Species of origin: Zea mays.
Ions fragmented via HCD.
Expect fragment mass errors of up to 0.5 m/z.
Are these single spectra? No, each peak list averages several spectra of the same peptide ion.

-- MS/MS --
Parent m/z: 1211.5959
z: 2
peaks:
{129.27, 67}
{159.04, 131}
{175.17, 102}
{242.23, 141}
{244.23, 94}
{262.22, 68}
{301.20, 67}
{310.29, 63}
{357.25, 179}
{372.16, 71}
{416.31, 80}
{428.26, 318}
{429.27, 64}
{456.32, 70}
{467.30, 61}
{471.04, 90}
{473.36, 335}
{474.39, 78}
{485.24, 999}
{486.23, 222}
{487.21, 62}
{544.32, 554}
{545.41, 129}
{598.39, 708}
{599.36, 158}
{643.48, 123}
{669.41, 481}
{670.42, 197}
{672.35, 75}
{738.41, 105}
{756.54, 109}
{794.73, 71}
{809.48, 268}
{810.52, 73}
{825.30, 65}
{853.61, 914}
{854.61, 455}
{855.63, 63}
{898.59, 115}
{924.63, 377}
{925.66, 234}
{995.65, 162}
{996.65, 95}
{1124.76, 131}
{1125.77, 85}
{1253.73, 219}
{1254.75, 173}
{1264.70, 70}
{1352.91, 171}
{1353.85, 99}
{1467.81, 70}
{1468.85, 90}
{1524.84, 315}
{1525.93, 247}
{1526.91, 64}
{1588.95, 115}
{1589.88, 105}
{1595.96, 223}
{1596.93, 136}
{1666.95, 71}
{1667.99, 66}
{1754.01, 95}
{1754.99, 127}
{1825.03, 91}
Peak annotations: y1 +R = 175.17, y2 +S = 262.22, y4 +PG = 416.31, y5 +G = 473.36, y6 +A = 544.32, y7 +V = 643.48, y9 +PL = 853.61, y10 +A = 924.63, y11 +A = 995.65, y12 +E = 1124.76, y13 +E = 1253.73, y14 +V = 1352.91, y15 +D = 1467.81, y16 +G = 1524.84, y17 +A = 1595.96, y19 +SA = 1754.01, y20 +A = 1825.03, b3 +[+42.0106]-AGA = 242.23, b4 +D = 357.25, b5 +A = 428.26, b6 +G = 485.24, b7 +L = 598.39, b8 +A = 669.41, b11 +SAA = 898.59, y2-18 = 244.23, y3-18 = 301.20, y5-17 = 456.32, b6-18 = 467.30, b9-18 = 738.41, b10-18 = 809.48, y8 or b9 = 756.54, b5 iso1 = 429.27, y5 iso1 = 474.39, b6 iso1 = 486.23, y6 iso1 = 545.41, b7 iso1 = 599.36, b8 iso1 = 670.42, b10-18 iso1 = 810.52, y9 iso1 = 854.61, y10 iso1 = 925.66, y11 iso1 = 996.65, y12 iso1 = 1125.77, y13 iso1 = 1254.75, y14 iso1 = 1353.85, y16 iso1 = 1525.93, y17 iso1 = 1596.93, y19 iso1 = 1754.99
Likeliest peptide: [+42.0106]-AGADAGLASAAGDVEEAAPLVAGPGSR (confidence 99%)
Intensity explained: 89%
Bonds covered: 21 of 26
Residues the ladder does not order: A1-A3, S9-A10, P19-L20, P24-G25